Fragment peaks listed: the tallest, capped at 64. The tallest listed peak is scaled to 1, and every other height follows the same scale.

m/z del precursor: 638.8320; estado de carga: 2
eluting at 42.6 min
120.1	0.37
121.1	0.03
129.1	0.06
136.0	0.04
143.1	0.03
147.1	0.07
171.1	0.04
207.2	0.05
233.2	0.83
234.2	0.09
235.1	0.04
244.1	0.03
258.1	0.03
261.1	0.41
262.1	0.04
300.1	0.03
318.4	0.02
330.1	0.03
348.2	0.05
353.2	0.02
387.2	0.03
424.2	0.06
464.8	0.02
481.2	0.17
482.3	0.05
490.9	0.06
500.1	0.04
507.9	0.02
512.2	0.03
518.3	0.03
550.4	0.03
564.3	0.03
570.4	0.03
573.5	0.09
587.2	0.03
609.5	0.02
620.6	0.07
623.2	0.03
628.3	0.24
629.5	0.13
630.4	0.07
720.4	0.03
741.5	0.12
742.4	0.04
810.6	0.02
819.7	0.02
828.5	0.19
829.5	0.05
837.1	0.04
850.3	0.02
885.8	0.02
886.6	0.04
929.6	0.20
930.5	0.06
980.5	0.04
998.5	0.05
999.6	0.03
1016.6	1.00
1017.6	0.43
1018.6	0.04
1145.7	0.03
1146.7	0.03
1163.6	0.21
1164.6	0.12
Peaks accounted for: imm F 120.1, y1-H2O 129.1, imm Y 136.0, y1 147.1, a2 233.2, y2 or b2 261.1, b3-H2O 330.1, b3 348.2, y3 424.2, y4 481.2, y4 13C 482.3, b5-H2O 518.3, y10-H2O++ 573.5, y5 628.3, y5 13C 629.5, y6 741.5, y6 13C 742.4, y7 828.5, y7 13C 829.5, y8 929.6, y8 13C 930.5, y9 1016.6, y9 13C 1017.6, y10-H2O 1145.7, y10 1163.6, y10 13C 1164.6
Peptide candidates:
* IFSTSLFGYNK [99%]
Modified residues: none
Backbone bonds with an ion: 9 of 10
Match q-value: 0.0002
Protein's organism: Ruminiclostridium cellulolyticum
Residues the ladder does not order: Y9-N10

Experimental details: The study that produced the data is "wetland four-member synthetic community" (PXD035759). Experimental condition: organism: Ruminiclostridium cellulolyticum + Desulfovibrio vulgaris + Methanospirillum hungatei + Methanosaeta concilii; strain: H10 + Hildenborough + JF-1 + GP6; material: cells (quad-culture cell pellet); medium: modified VM medium with 10 g/L cellulose. The digesting enzyme was trypsin. The instrument in this experiment was LTQ Orbitrap Elite; ions were fragmented by HCD. Low-resolution MS/MS; allow 0.5 m/z on fragment masses.